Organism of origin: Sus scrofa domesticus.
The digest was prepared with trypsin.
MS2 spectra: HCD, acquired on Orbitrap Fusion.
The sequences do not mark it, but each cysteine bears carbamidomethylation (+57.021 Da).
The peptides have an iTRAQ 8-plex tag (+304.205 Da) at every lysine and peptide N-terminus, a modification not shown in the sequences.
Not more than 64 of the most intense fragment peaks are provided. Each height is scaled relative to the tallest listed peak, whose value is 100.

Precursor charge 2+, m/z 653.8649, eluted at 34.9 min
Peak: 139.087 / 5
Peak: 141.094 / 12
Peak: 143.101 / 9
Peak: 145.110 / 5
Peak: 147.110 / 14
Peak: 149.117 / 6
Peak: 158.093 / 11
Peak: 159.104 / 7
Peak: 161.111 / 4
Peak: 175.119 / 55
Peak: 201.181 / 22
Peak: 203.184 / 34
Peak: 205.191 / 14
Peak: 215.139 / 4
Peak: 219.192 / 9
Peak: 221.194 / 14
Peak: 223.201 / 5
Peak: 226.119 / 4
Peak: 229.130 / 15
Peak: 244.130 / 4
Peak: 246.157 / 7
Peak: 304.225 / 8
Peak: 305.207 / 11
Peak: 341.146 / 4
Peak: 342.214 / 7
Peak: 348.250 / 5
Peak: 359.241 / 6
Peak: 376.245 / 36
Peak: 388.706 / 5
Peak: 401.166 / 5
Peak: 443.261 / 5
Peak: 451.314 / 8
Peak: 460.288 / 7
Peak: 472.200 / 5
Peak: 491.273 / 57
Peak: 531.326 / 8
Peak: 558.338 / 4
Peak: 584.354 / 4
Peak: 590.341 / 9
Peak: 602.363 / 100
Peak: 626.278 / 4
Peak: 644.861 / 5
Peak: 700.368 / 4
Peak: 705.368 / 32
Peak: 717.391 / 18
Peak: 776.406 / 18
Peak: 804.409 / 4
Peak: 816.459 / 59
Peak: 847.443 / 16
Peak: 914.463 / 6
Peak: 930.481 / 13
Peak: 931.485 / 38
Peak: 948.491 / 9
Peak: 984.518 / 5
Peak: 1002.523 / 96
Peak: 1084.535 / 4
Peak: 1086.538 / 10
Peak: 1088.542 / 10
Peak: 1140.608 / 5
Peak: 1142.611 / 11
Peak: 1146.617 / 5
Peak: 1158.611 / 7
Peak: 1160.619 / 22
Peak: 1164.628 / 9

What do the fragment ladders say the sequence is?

Given a precursor m/z of 653.8649 and a charge of 2+, the neutral mass equals 1305.715 Da.

y-ion ladder, read starting at the C-terminus, from H2O plus a proton (19.018):
y1 175.119: +156.101 = R
y2 246.157: +71.038 = A
y3 359.241: +113.084 = L/I
y4 460.288: +101.047 = T
y5 531.326: +71.038 = A
y6 602.363: +71.037 = A
y7 717.391: +115.028 = D
y8 816.459: +99.068 = V
y9 931.485: +115.026 = D
MH+ - last y ion: 375.24 = A with the terminal +304.21

b ladder, starting at 1.007 for a proton, read from the N-terminus:
b1 376.245: +375.238 = A with the terminal +304.21
b2 491.273: +115.028 = D
b3 590.341: +99.068 = V
b4 705.368: +115.027 = D
b5 776.406: +71.038 = A
b6 847.443: +71.037 = A
b7 948.491: +101.048 = T
Gap between the last b ion and the whole peptide (MH+, less water): 340.22 = an open gap

Answer: the peptide is ADVDAATLAR, with calculated mass 1305.720 Da. Note that the steps do not separate L from I.

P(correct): 0.99
Assignments: 602.363: y6 | 816.459: y8 | 491.273: b2 | 175.119: y1 | 931.485: y9 | 376.245: b1 | 705.368: b4 | 717.391: y7 | 776.406: b5 | 847.443: b6 | 229.130: y2-17 | 930.481: b7-18 | 158.093: y1-17 | 590.341: b3 | 948.491: b7 | 531.326: y5 | 342.214: y3-17 | 460.288: y4 | 246.157: y2 | 359.241: y3 | 914.463: y9-17 | 401.166: int(DVDA) | 443.261: y4-17 | 348.250: a1 | 644.861: precursor-18^2+ | 244.130: int(AAT) | 700.368: y7-17 | 226.119: int(AAT-18) | 584.354: y6-18 | 215.139: int(TL)